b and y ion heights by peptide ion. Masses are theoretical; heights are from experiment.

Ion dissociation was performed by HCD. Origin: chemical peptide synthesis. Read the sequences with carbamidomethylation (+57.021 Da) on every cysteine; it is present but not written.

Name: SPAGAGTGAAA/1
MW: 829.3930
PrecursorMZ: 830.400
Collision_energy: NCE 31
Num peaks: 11
185.092 31 b2
256.129 23 b3
313.151 49 b4
384.188 100 b5
441.209 43 b6
447.220 35 y6
542.257 38 b7
575.278 27 y8
599.278 42 b8
670.315 70 b9
741.353 49 b10

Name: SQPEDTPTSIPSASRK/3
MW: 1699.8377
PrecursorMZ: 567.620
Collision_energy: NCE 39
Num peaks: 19
147.113 4 y1
216.098 31 b2
303.214 1 y2
323.188 22 y6²⁺
390.246 2 y3
461.283 6 y4
522.296 3 y10²⁺
548.315 18 y5
572.820 2 y11²⁺
645.368 100 y6
658.268 2 b6
743.381 4 y14²⁺
758.452 6 y7
845.484 9 y8
946.532 6 y9
1043.584 37 y10
1144.632 5 y11
1259.659 6 y12
1388.702 2 y13

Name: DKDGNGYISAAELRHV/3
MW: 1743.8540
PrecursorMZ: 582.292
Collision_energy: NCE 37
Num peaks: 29
118.086 5 y1
244.129 10 b2
255.145 23 y2
262.669 4 y4²⁺
294.125 2 b6²⁺
327.190 3 y5²⁺
359.156 14 b3
362.709 12 y6²⁺
398.227 7 y7²⁺
411.246 15 y3
416.178 3 b4
441.743 9 y8²⁺
475.714 2 b9²⁺
498.285 3 y9²⁺
524.330 49 y4
530.221 5 b5
587.242 19 b6
608.328 2 y11²⁺
653.373 39 y5
724.410 57 y6
750.305 25 b7
795.447 42 y7
863.389 5 b8
882.479 100 y8
950.421 2 b9
995.563 19 y9
1021.458 1 b10
1158.627 1 y10
1215.648 2 y11

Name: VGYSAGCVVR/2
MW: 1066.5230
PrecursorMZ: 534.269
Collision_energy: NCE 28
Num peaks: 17
157.097 14 b2
175.119 10 y1
274.187 5 y2
320.160 11 b3
331.176 2 y6²⁺
373.256 4 y3
374.692 3 y7²⁺
407.193 6 b4
456.224 26 y8²⁺
478.230 4 b5
484.735 3 y9²⁺
533.286 8 y4
590.308 65 y5
661.345 57 y6
748.377 100 y7
911.440 21 y8
968.462 49 y9